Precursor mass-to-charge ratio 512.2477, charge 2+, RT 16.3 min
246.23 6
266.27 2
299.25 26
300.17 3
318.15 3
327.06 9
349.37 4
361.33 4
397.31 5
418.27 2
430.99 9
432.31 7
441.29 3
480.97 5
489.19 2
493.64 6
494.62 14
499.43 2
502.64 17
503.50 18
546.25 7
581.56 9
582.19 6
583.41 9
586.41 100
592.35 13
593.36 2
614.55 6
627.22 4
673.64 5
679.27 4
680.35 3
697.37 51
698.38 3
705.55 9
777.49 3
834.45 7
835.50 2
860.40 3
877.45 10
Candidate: YYNADIHK - very high
Mods: none
Elemental formula: C47H66N12O14
Error: -1.3 ppm
Order not fixed by the main ion series: A4-D5, I6-H7
Annotation:
246.23 6 unknown
266.27 2 y(2)-H2O+
299.25 26 a(2)+
300.17 3 unknown
318.15 3 unknown
327.06 9 b(2)+
349.37 4 y(6)++
361.33 4 unknown
397.31 5 y(3)+
418.27 2 unknown
430.99 9 y(7)++
432.31 7 unknown
441.29 3 b(3)+
480.97 5 unknown
489.19 2 unknown
493.64 6 unknown
494.62 14 unknown
499.43 2 unknown
502.64 17 unknown
503.50 18 precursor-H2O++
546.25 7 unknown
581.56 9 unknown
582.19 6 unknown
583.41 9 y(5)+
586.41 100 unknown
592.35 13 unknown
593.36 2 unknown
614.55 6 unknown
627.22 4 b(5)+
673.64 5 unknown
679.27 4 unknown
680.35 3 unknown
697.37 51 y(6)+
698.38 3 y(6)+ isotope
705.55 9 unknown
777.49 3 unknown
834.45 7 unknown
835.50 2 unknown
860.40 3 unknown
877.45 10 b(7)+

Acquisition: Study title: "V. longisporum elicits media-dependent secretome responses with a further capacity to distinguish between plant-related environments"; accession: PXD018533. Sample source (organism): Verticillium longisporum. Experimental condition: strain: Vl43; material: culture supernatant (exoproteome); medium: simulated xylem medium; time: 4 days in test medium after 4 days pre-culture. Peptides were generated by digestion with trypsin. For these measurements the instrument was LTQ Orbitrap Velos and fragmentation was done by CID. Fragment tolerance: 0.5 m/z.